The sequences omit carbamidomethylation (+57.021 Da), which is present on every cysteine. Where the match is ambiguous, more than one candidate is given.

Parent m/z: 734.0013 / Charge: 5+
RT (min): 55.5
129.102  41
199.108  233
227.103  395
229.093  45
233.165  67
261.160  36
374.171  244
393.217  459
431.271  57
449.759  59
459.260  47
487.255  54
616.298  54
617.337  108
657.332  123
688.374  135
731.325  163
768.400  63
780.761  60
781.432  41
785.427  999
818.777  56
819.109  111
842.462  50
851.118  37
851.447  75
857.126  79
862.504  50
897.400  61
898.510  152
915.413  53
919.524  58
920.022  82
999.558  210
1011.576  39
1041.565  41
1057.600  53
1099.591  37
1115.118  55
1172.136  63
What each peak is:
- y3, 431.271
- y5, 617.337
- y6, 688.374
- y7, 785.427
- y7 2+, 393.217
- y8, 898.510
- y8 2+, 449.759
- y9, 999.558
- b2, 227.103
- b3, 374.171
- b4, 487.255
- b5, 616.298
- b6, 731.325
- b8, 915.413
- b21 3+, 780.761
- b22 3+, 818.777
- y1-H2O, 129.102
- y7-NH3, 768.400
- b8-H2O, 897.400
- a2, 199.108
- a4, 459.260
- internal-NN, 229.093
- internal-FL-CO, 233.165
- internal-FL, 261.160
- b22 3+ isotope, 819.109
Sequence: PEFLEDPSVLTKDKLKSELVANNVTLPAGEQRK, 0.90
Mods: none | Formula: C162H269N43O53 | Theoretical neutral mass: 3664.9676 Da | Mass error: +0.7 ppm | Matched intensity: 82% | Neutral mass: 3664.970 Da | Order taken from the database: P1-E2, P7-S8, V9-A21, N23-V24, G29-E30, Q31-K33

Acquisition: Source organism: Homo sapiens. Sample details: clinical group: histologically normal; time: fetal; material: ovary; extract: basic reversed-phase peptide fractionation; method: basic reversed-phase fractionation, LTQ Orbitrap Elite; fraction: 21. Enzymatic digestion was performed using trypsin. Method used for fragmentation: HCD.